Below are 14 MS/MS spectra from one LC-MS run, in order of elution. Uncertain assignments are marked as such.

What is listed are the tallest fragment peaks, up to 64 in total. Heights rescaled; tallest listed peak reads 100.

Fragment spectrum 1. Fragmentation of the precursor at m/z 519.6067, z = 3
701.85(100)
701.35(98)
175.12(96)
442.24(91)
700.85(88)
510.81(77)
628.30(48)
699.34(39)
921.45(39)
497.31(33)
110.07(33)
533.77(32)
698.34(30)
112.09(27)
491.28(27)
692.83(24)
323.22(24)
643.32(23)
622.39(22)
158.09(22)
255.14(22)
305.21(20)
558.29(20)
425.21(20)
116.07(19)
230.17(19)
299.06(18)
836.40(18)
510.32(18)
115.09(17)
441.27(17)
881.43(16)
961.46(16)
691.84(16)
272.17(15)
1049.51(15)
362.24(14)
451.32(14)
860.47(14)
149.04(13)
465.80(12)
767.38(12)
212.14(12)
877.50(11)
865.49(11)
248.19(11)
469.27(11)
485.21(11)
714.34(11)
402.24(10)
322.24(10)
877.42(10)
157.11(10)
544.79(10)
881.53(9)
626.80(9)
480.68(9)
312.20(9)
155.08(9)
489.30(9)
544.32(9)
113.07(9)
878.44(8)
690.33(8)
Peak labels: y1 at 175.12, y2 at 272.17, y4 at 442.24, y6 at 628.30, y10^2 at 533.77, b1 at 362.24, b2 at 491.28, b8^2 at 558.29, b10^2 at 643.32, y1-18 at 157.11, y1-17 at 158.09, y2-17 at 255.14, y4-17 at 425.21, y7-17 at 767.38, y9-17 at 921.45, y10-17 at 1049.51, R-17 immonium at 112.09, whole tag at 305.21
Ranking:
#1 (tmtpro)-GEQGPRGEP(ox)GPR, 75%

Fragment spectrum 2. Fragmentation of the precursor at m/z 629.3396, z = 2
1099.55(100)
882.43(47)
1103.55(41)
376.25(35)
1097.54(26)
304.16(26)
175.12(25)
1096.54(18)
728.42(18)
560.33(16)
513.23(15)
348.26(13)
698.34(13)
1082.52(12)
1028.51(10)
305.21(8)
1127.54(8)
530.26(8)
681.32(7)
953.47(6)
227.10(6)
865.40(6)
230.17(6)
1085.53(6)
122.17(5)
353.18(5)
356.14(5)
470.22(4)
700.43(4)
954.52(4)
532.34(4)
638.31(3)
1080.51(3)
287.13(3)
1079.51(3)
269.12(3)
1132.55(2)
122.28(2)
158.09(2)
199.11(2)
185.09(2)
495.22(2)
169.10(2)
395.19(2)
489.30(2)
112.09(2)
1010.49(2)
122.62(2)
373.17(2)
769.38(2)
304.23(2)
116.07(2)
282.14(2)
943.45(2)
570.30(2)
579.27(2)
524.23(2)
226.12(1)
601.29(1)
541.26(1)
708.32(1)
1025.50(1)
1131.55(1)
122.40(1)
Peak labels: y1 at 175.12, y2 at 304.16, y4 at 530.26, y5 at 601.29, y6 at 698.34, y7 at 769.38, y8 at 882.43, b1 at 376.25, b2 at 489.30, b3 at 560.33, b5 at 728.42, b7 at 954.52, y1-17 at 158.09, y2-17 at 287.13, y4-17 at 513.23, y6-17 at 681.32, y8-17 at 865.40, a1 at 348.26, a3 at 532.34, a5 at 700.43, int AP at 169.10, int P(ox)A at 185.09, int PE-28 at 199.11, int PE at 227.10, int P(ox)AP at 282.14, int P(ox)APA at 353.18, int PEE at 356.14, int PAPE at 395.19, int PAPEE at 524.23, int P(ox)APAPE at 579.27, R-17 immonium at 112.09, whole tag at 305.21
Ranking:
#1 (tmtpro)-AP(ox)APAPEER, 90%
Molecular formula: C48[13C]7H89N13[15N]2O18
Explained intensity: 51%
Backbone bonds with an ion: 7 of 8
Taxon: Homo sapiens

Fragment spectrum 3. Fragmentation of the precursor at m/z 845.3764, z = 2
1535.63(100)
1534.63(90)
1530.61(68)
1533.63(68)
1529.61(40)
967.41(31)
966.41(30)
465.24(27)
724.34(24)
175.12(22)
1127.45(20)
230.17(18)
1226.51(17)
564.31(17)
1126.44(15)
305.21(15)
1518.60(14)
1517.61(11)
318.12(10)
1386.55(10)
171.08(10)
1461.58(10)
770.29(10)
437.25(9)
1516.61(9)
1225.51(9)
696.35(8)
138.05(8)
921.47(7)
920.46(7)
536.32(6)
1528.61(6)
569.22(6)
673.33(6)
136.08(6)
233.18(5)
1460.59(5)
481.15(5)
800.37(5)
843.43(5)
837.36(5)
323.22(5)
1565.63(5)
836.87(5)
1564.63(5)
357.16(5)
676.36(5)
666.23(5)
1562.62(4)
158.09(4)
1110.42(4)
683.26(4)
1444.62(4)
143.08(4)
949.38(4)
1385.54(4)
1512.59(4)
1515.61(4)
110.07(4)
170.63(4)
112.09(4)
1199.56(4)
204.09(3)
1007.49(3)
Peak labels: y1 at 175.12, y4 at 569.22, y5 at 683.26, y6 at 770.29, y8 at 966.41, y9 at 1126.44, y10 at 1225.51, b1 at 465.24, b2 at 564.31, b3 at 724.34, b5 at 920.46, b6 at 1007.49, y1-17 at 158.09, y2-17 at 318.12, y3-17 at 481.15, y5-17 at 666.23, y8-17 at 949.38, a1 at 437.25, a2 at 536.32, a3 at 696.35, int VC(cam)P at 357.16, R-17 immonium at 112.09, whole tag at 305.21, b5 M+1 at 921.47, y8 M+1 at 967.41, y9 M+1 at 1127.45
Ranking:
#1 (tmtpro)-C(cam)VC(cam)PVSNAM(diox)C(cam)R, 90%
Molecular formula: C59[13C]7H113N19[15N]2O22S4
Explained intensity: 34%
Backbone bonds with an ion: 7 of 10
Taxon: Homo sapiens

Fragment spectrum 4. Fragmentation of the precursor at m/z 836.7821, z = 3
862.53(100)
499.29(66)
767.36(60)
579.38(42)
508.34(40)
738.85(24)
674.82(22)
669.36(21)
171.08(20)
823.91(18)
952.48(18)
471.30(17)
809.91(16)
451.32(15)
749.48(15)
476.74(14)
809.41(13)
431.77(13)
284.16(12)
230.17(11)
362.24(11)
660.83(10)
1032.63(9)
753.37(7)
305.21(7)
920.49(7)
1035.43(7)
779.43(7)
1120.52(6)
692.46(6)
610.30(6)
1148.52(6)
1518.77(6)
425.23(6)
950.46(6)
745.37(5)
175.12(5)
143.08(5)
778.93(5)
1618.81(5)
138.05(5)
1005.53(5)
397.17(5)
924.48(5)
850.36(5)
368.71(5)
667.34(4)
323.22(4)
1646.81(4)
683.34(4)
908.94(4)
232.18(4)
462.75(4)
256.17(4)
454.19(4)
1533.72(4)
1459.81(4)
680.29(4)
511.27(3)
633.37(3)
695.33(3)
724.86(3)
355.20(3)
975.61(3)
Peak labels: y1 at 451.32, y2 at 508.34, y3 at 579.38, y4 at 692.46, y5 at 749.48, y6 at 862.53, y6^2 at 431.77, y7 at 975.61, y8 at 1032.63, y12 at 1459.81, y13^2 at 778.93, y16^2 at 920.49, y18^2 at 1005.53, b1 at 362.24, b2 at 499.29, b4 at 669.36, b7 at 952.48, b7^2 at 476.74, b10^2 at 610.30, b11^2 at 674.82, b12^2 at 738.85, b13 at 1533.72, b13^2 at 767.36, b14 at 1646.81, b14^2 at 823.91, b16^2 at 908.94, a2 at 471.30, a7 at 924.48, a14 at 1618.81, int P(ox)G-28 at 143.08, int P(ox)G at 171.08, int GLP(ox) at 284.16, int P(ox)GLA at 355.20, int P(ox)GP(ox)P(ox) at 397.17, int P(ox)GP(ox)P(ox)G at 454.19, whole tag at 305.21, y13^2 M+1 at 779.43
Ranking:
#1 (tmtpro)-GHP(ox)GP(ox)P(ox)GPP(ox)GEQGLP(ox)GLAGK(tmtpro), 70%

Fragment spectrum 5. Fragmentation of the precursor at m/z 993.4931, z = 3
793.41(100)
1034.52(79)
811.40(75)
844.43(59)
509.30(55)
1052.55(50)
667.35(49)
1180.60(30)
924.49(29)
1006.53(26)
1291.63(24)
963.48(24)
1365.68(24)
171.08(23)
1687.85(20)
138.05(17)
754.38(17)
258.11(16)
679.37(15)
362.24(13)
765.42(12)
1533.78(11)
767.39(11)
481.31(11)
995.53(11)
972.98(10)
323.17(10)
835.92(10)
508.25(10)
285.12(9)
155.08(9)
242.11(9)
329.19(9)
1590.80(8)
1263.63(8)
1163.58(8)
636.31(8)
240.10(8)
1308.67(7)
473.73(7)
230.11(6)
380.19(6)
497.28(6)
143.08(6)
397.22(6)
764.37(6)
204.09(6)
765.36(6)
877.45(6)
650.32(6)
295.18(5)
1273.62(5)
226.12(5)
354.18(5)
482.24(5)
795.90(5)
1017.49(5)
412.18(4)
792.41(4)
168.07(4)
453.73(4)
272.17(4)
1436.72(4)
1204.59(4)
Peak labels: y2 at 272.17, y3 at 329.19, y5 at 497.28, y7 at 667.35, y8 at 754.38, y9 at 811.40, y10 at 924.49, y11 at 995.53, y12 at 1052.55, y13 at 1180.60, y14 at 1308.67, y15 at 1365.68, y16 at 1436.72, y17 at 1533.78, y17^2 at 767.39, y18 at 1590.80, y18^2 at 795.90, y19 at 1687.85, y19^2 at 844.43, y22^2 at 972.98, b1 at 362.24, b2 at 509.30, b4 at 679.37, b5 at 793.41, b7 at 963.48, b8 at 1034.52, b10 at 1204.59, b11 at 1291.63, y7-17 at 650.32, y13-17 at 1163.58, y19-17^2 at 835.92, b8-17 at 1017.49, b11-18 at 1273.62, a2 at 481.31, a5 at 765.42, a8 at 1006.53, a11 at 1263.63, int P(ox)G-28 at 143.08, int PG at 155.08, int P(ox)G at 171.08, int GPA at 226.12, int P(ox)GS-18 at 240.10, int P(ox)GA at 242.11, int P(ox)GS at 258.11, int P(ox)GN at 285.12, int PGPA at 323.17, int PAGQ at 354.18, int PGPAG at 380.19, int P(ox)GAP(ox)G at 412.18, int PGPAGQ at 508.25
Ranking:
#1 (tmtpro)-GFP(ox)GNP(ox)GAP(ox)GSPGPAGQQGAIGSP(ox)GPAGPR, 75%

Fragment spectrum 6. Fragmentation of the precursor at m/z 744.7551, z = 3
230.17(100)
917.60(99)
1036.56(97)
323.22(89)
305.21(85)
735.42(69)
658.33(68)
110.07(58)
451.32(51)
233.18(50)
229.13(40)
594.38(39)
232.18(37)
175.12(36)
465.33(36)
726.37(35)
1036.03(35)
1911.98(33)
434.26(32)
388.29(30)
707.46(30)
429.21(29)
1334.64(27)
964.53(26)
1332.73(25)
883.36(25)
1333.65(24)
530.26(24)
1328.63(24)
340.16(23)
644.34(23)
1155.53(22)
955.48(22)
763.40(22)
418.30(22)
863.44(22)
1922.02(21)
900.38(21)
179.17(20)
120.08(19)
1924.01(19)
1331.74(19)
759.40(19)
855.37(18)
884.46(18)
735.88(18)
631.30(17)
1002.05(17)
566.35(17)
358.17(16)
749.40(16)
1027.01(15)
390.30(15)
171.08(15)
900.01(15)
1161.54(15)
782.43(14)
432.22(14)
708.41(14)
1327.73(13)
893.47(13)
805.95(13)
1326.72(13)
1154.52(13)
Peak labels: y1 at 451.32, y2 at 594.38, y3 at 707.46, y5 at 917.60, y9^2 at 900.01, b1 at 434.26, b4 at 883.36, b5^2 at 658.33, b7^2 at 763.40, a4 at 855.37, whole tag at 305.21
Ranking:
#1 (tmtpro)-EC(cam)C(cam)EK(tmtpro)PLLE(me)K(tmtpro), 90%
Molecular formula: C79[13C]21H169N17[15N]6O28S2
Explained intensity: 25%
Backbone bonds with an ion: 6 of 9
Taxon: Homo sapiens

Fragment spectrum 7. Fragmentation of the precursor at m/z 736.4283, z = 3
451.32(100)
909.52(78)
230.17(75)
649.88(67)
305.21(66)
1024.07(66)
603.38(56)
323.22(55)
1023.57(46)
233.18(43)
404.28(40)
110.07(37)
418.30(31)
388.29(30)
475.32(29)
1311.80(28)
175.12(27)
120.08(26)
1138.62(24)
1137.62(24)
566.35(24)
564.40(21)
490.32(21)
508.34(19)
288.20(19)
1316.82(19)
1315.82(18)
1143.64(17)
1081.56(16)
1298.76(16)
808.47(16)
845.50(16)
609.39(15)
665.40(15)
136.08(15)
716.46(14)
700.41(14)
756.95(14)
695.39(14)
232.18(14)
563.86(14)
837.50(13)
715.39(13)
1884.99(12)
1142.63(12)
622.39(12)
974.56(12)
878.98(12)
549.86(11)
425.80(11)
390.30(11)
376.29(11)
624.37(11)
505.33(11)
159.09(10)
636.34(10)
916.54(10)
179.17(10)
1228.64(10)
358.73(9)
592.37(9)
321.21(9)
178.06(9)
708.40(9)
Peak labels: y1 at 451.32, y2 at 566.35, y3 at 695.39, y4 at 808.47, y5 at 909.52, y7 at 1081.56, y8 at 1228.64, b1 at 418.30, b2^2 at 425.80, b3^2 at 490.32, b4^2 at 563.86, b5^2 at 592.37, b6 at 1298.76, b6^2 at 649.88, b7^2 at 700.41, b8^2 at 756.95, b10^2 at 878.98, a1 at 390.30, F immonium at 120.08, whole tag at 305.21
Ranking:
#1 (tmtpro)-LK(tmtpro)EFGN(deam)TLEDK(tmtpro), 99%
Molecular formula: C81[13C]21H166N16[15N]6O30
Explained intensity: 37%
Backbone bonds with an ion: 10 of 10
Taxon: Homo sapiens

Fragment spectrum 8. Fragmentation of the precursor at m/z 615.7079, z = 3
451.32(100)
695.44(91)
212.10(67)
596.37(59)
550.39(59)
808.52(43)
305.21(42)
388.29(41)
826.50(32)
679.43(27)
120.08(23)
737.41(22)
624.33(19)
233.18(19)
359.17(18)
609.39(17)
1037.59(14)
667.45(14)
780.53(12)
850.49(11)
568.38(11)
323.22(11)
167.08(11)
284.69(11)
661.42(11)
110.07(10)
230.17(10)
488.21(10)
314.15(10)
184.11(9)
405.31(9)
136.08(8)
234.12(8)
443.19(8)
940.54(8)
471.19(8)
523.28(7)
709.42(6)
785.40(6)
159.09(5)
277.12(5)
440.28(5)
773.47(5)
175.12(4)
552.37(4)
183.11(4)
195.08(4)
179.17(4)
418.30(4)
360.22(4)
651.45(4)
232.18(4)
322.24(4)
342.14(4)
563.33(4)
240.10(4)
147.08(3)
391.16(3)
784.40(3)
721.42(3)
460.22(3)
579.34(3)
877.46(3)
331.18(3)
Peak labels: y1 at 451.32, y2 at 550.39, y3 at 679.43, y4 at 826.50, y5 at 940.54, y6 at 1037.59, b2 at 596.37, b3 at 695.44, b4 at 808.52, y3-18 at 661.42, b2-17 at 579.34, a1 at 405.31, a2 at 568.38, a3 at 667.45, a4 at 780.53, int PN-28 at 184.11, int PN at 212.10, int FE at 277.12, int PNF at 359.17, int NFE at 391.16, int PNFE at 488.21, F immonium at 120.08, Y immonium at 136.08, whole tag at 305.21
Ranking:
#1 K(tmtpro)YVLPNFEVK(tmtpro), 90%
#2 (tmtpro)-KYVLPNFEVK(tmtpro), 5%
Too few site-determining ions to place the modification firmly.
Molecular formula: C76[13C]14H143N15[15N]4O21
Explained intensity: 68%
Backbone bonds with an ion: 8 of 9

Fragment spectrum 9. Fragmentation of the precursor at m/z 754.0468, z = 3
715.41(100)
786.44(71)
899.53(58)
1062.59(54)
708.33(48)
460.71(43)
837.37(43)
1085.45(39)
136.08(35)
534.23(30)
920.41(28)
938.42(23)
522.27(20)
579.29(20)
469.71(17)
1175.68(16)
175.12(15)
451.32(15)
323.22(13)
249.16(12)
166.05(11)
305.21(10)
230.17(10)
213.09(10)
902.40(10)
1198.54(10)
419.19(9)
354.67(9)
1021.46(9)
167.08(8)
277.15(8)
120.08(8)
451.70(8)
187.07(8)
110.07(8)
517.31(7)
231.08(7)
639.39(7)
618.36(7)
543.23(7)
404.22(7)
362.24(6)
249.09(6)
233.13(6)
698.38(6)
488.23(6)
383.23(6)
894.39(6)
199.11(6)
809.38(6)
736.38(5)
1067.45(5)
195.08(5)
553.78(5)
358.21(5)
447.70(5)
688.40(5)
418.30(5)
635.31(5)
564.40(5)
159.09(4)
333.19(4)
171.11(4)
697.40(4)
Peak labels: y1 at 175.12, y3 at 333.19, y4 at 404.22, y5 at 517.31, y6 at 618.36, y7 at 715.41, y7^2 at 358.21, y8 at 786.44, y9 at 899.53, y10 at 1062.59, y11 at 1175.68, b1 at 362.24, b2 at 522.27, b3 at 579.29, b4 at 708.33, b5 at 837.37, b6 at 938.42, b7 at 1085.45, b8 at 1198.54, y7-18 at 697.40, y7-17 at 698.38, b6-18 at 920.41, b7-64 at 1021.46, b7-18 at 1067.45, a5 at 809.38, int PT-28 at 171.11, int GE at 187.07, int PT at 199.11, int TM(ox)-18 at 231.08, int TM(ox) at 249.09, int IY-28 at 249.16, int IY at 277.15, int LAPT at 383.23, Y immonium at 136.08, whole tag at 305.21
Ranking:
#1 (tmtpro)-GC(cam)GEQ(deam)TM(ox)IYLAPTLAASR, 99%
Molecular formula: C90[13C]7H159N23[15N]2O32S2
Explained intensity: 71%
Backbone bonds with an ion: 16 of 17

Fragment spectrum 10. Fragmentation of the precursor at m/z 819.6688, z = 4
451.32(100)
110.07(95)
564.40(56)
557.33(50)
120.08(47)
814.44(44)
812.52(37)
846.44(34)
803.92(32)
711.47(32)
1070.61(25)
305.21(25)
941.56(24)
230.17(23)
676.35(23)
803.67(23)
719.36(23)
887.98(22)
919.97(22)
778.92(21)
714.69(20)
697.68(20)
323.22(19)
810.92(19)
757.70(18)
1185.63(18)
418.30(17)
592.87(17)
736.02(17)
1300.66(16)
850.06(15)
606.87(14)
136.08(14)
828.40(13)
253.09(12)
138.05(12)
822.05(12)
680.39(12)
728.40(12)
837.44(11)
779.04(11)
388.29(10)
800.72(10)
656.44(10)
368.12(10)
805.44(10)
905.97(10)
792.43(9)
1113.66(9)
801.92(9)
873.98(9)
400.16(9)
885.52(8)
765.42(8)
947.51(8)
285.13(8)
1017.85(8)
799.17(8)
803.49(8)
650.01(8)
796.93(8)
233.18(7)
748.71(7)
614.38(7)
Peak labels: y1 at 451.32, y2 at 564.40, y3 at 711.47, y4 at 812.52, y5 at 941.56, y6 at 1070.61, y7 at 1185.63, y8 at 1300.66, y9^2 at 719.36, b1 at 418.30, b7 at 1113.66, b7^2 at 557.33, b8^2 at 606.87, b9^2 at 680.39, b11^2 at 810.92, b12^2 at 846.44, b13^2 at 919.97, b15^3 at 697.68, b16^3 at 736.02, b17^3 at 779.04, b18^3 at 822.05, b3-17 at 656.44, b11-18^2 at 801.92, b12-18^2 at 837.44, prec-64^4 at 803.67, int HD at 253.09, int FH at 285.13, int HDN(deam) at 368.12, int FHD at 400.16, H immonium at 110.07, F immonium at 120.08, whole tag at 305.21, prec-64^4 M+1 at 803.92
Ranking:
#1 (tmtpro)-LVRPEVDVM(ox)C(cam)TAFHDN(deam)EETFLK(tmtpro), 98%
Molecular formula: C132[13C]14H229N31[15N]4O45S2
Explained intensity: 67%
Backbone bonds with an ion: 15 of 21
Taxon: Homo sapiens

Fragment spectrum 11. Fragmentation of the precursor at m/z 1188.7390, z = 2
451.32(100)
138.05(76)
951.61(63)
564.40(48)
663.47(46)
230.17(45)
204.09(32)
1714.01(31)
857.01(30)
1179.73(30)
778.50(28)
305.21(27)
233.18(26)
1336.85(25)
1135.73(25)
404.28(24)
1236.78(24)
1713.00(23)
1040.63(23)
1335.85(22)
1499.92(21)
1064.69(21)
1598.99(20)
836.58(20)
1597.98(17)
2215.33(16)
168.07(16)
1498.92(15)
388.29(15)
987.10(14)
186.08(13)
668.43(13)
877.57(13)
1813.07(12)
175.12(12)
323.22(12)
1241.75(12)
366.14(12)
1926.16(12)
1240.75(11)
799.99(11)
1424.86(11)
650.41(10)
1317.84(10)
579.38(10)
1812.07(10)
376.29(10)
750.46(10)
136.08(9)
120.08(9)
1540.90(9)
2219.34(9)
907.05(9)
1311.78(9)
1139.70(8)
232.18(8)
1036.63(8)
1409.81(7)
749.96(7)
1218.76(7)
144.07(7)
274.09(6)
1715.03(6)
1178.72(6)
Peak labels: y1 at 451.32, y2 at 564.40, y3 at 663.47, y4 at 778.50, y5 at 877.57, y6 at 1040.63, y7 at 1139.70, y8 at 1240.75, y9 at 1311.78, y10 at 1424.86, b1 at 404.28, b2 at 836.58, b3 at 951.61, b4 at 1064.69, b5 at 1135.73, b6 at 1236.78, b7 at 1335.85, b7^2 at 668.43, b8 at 1498.92, b8^2 at 749.96, b9 at 1597.98, b10 at 1713.00, b10^2 at 857.01, b11 at 1812.07, b6-18 at 1218.76, b7-18 at 1317.84, a1 at 376.29, prec-17^2 at 1179.73, Y immonium at 136.08, whole tag at 305.21, b8^2 M+1 at 750.46, y8 M+1 at 1241.75, b7 M+1 at 1336.85, b8 M+1 at 1499.92, b9 M+1 at 1598.99, b10 M+1 at 1714.01, b11 M+1 at 1813.07
Ranking:
#1 (tmtpro)-VK(tmtpro)DLATVYVDVLK(tmtpro) isolated at M+1, 99%
Molecular formula: C92[13C]21H190N18[15N]6O29
Explained intensity: 67%
Backbone bonds with an ion: 12 of 12
Taxon: Homo sapiens

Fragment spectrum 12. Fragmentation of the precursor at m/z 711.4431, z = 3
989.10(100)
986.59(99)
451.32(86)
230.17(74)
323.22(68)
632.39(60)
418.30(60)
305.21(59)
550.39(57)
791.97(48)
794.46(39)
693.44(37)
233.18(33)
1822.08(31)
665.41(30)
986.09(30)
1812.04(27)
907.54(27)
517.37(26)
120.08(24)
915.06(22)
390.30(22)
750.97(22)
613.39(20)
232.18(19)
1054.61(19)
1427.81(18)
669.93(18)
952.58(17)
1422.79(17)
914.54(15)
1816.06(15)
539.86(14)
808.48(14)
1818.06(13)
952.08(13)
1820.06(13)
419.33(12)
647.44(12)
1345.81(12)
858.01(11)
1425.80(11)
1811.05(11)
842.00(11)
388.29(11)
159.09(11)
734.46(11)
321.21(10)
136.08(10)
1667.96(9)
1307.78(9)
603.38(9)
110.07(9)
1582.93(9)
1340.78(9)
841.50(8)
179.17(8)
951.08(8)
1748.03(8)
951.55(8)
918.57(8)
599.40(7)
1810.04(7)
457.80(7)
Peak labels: no assignments
Ranking: no reliable match

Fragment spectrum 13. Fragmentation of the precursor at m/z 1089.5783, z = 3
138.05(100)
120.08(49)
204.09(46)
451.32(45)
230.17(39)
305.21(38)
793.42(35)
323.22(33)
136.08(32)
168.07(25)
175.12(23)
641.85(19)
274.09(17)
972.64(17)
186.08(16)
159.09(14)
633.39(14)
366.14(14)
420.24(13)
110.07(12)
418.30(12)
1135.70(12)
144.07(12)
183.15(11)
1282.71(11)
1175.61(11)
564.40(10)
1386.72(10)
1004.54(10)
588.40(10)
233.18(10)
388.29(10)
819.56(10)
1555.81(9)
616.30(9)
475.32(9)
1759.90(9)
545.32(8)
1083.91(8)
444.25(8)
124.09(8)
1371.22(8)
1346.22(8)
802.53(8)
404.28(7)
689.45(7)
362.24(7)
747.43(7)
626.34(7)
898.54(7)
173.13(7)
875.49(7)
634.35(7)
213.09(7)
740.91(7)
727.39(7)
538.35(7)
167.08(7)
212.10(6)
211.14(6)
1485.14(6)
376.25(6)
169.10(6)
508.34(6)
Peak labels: y1 at 175.12, y6 at 616.30, y9 at 1282.71, y9^2 at 641.85, b1 at 362.24, b4 at 634.35, b5 at 747.43, prec-17^3 at 1083.91, F immonium at 120.08, Y immonium at 136.08, whole tag at 305.21
Ranking:
#1 (tmtpro)-GGNTLTGLALN(deam)YIFEN(deam)SFK(tmtpro)PEAGSR, 20%
#2 (tmtpro)-GGNTLTGLALNYIFEN(deam)SFK(tmtpro)PEAGSR isolated at M+1, 15%
#3 (tmtpro)-GGNTLTGLALN(deam)YIFENSFK(tmtpro)PEAGSR isolated at M+1, 10%
The 1 Da shift has two readings: isotope or deamidation.

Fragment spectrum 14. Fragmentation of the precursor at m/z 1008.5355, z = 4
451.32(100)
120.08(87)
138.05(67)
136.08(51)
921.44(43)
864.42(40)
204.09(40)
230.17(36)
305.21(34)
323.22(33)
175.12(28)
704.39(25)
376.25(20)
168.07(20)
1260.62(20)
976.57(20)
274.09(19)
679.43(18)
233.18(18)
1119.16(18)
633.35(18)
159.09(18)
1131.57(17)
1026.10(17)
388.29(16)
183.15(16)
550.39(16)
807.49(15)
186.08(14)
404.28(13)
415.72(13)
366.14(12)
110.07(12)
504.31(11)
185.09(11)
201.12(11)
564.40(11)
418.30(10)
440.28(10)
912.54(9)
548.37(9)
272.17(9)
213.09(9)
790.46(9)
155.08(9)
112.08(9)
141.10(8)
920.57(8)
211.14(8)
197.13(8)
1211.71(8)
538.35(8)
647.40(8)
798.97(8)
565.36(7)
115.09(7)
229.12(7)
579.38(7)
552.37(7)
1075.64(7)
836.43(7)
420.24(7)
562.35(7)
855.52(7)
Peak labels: y1 at 451.32, y2 at 550.39, y3 at 679.43, y4 at 807.49, y5 at 920.57, y8^2 at 798.97, y9^2 at 855.52, y10^2 at 912.54, y11^2 at 976.57, y12^2 at 1026.10, y13^2 at 1075.64, y14^2 at 1119.16, b1 at 376.25, b2 at 504.31, b3 at 633.35, b4 at 704.39, b5 at 864.42, b6 at 921.44, b8 at 1131.57, b9 at 1260.62, y4-17 at 790.46, a5 at 836.43, whole tag at 305.21
Ranking:
#1 (tmtpro)-AQEAC(cam)GPLEM(ox)DSALSVVQNLEK(tmtpro)DLQEVK(tmtpro) isolated at M+1, 99%
Molecular formula: C154[13C]21H292N38[15N]6O58S2
Explained intensity: 41%
Backbone bonds with an ion: 20 of 27
Taxon: Homo sapiens

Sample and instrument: This one is from Homo sapiens. Digestion was done with trypsin. The spectra come from Orbitrap Exploris 480, and fragmentation was by HCD.